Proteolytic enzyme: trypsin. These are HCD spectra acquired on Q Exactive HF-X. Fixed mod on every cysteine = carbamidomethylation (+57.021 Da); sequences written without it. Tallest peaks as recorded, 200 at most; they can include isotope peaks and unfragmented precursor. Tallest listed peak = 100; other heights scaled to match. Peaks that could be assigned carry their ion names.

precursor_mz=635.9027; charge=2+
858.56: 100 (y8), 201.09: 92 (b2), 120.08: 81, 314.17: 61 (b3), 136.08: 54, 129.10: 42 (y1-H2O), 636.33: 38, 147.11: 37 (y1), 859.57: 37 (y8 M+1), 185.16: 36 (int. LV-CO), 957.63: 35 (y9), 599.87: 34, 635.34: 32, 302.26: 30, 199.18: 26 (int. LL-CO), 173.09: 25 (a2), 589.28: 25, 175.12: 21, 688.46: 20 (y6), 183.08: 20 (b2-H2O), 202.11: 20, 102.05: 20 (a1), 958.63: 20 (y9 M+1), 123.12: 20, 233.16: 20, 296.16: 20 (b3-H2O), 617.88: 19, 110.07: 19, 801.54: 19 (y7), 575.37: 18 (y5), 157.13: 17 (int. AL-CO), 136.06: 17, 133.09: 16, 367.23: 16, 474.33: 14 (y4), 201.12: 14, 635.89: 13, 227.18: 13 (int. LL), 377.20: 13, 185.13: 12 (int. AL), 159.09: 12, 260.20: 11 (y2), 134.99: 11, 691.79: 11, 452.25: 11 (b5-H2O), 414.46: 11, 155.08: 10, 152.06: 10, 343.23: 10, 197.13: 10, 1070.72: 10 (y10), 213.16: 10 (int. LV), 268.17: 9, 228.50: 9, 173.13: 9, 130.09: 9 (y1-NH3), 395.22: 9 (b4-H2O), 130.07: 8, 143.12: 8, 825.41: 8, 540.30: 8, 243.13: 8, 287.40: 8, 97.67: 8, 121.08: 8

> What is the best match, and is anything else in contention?
EALVGLLTTLLK (firm, 99%)